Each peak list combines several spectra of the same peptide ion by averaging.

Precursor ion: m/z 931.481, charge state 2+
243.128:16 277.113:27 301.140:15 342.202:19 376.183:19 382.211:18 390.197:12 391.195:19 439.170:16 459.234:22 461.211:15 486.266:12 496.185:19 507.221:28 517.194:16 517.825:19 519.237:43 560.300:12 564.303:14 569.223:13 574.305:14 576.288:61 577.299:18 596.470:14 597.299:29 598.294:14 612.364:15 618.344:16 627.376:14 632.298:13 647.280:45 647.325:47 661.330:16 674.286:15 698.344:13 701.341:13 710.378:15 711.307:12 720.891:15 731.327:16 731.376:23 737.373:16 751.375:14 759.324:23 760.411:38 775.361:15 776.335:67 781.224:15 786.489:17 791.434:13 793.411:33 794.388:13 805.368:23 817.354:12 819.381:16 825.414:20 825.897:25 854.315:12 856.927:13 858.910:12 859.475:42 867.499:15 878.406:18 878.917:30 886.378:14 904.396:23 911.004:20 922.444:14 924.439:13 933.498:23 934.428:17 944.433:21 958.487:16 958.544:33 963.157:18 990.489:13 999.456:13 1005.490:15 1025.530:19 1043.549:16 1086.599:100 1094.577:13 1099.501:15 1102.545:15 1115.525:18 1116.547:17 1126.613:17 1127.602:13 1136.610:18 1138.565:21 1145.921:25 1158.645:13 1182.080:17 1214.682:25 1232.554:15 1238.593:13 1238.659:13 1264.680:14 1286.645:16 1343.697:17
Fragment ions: 576.288 y5; 647.325 y6 +A; 760.411 y7 +L; 859.475 y8 +V; 958.544 y9 +V; 1086.599 y11 +GA; 1343.697 y14 +EGA; 793.411 y16^2 +IE; 277.113 b2 +EF; 390.197 b3 +I; 519.237 b4 +E; 776.335 b7 +EGA; 904.396 b9 +GA; 1286.645 b13; 886.378 b9-18; 577.299 y5+i
Proposed sequence: EFIEEGAGAVVLADINSK
Reliability: 98%
Other contenders: none
Mods: none
Formula: C82H132N20O29
Matched intensity: 29%
Bonds covered: 9 of 17

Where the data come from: Species sampled: Zea mays. The experiment used CID for fragmentation.